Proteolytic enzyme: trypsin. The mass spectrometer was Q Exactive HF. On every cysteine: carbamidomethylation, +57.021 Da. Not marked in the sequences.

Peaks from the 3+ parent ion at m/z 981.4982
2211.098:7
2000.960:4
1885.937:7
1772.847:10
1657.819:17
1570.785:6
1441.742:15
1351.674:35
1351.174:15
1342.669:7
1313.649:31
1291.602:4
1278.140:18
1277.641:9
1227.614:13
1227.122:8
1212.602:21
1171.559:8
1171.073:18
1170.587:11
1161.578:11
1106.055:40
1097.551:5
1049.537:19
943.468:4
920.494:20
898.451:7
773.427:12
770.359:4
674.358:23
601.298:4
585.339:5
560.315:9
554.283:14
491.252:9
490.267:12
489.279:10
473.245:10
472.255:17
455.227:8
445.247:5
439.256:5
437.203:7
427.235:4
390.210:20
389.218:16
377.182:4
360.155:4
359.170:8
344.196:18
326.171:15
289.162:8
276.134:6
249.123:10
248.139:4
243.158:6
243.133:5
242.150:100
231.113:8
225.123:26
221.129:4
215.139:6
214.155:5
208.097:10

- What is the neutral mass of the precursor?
  2941.473 Da, i.e. (m/z − 1.00728) × 3.

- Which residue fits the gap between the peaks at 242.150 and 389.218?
  Gap 147.068: phenylalanine (F), residue mass 147.068.

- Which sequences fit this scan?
  IQFTIEPLDLDSEKTYEFVNAVTGGR
Conf.: near certain, 99%

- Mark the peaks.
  [(289.162, "y(3)"), (390.210, "y(4)"), (489.279, "y(5)"), (560.315, "y(6)"), (674.358, "y(7)"), (773.427, "y(8)"), (920.494, "y(9)"), (1049.537, "y(10)"), (1212.602, "y(11)"), (1313.649, "y(12)"), (1441.742, "y(13)"), (1570.785, "y(14)"), (1657.819, "y(15)"), (1772.847, "y(16)"), (1885.937, "y(17)"), (943.468, "y(17)++"), (2000.960, "y(18)"), (2211.098, "y(20)"), (1106.055, "y(20)++"), (1227.122, "y(22)++"), (1277.641, "y(23)++"), (1351.174, "y(24)++"), (242.150, "b(2)"), (389.218, "b(3)"), (490.267, "b(4)"), (1227.614, "b(21)++"), (1161.578, "y(21)-H2O++"), (1342.669, "y(24)-NH3++"), (225.123, "b(2)-NH3"), (472.255, "b(4)-H2O"), (473.245, "b(4)-NH3"), (585.339, "b(5)-H2O"), (214.155, "a(2)"), (215.139, "int. TI"), (221.129, "int. FT-CO"), (231.113, "int. FT-H2O"), (243.133, "int. IE"), (248.139, "int. QF-CO"), (249.123, "int. FT"), (276.134, "int. QF"), (326.171, "int. PLD"), (359.170, "int. QFT-H2O"), (377.182, "int. QFT"), (439.256, "int. PLDL"), (491.252, "int. FTIE"), (554.283, "int. PLDLD"), (1278.140, "y(23)++ iso1"), (1351.674, "y(24)++ iso1")]

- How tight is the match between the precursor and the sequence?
  The error is +0.6 ppm, given a calculated m/z of 981.4976.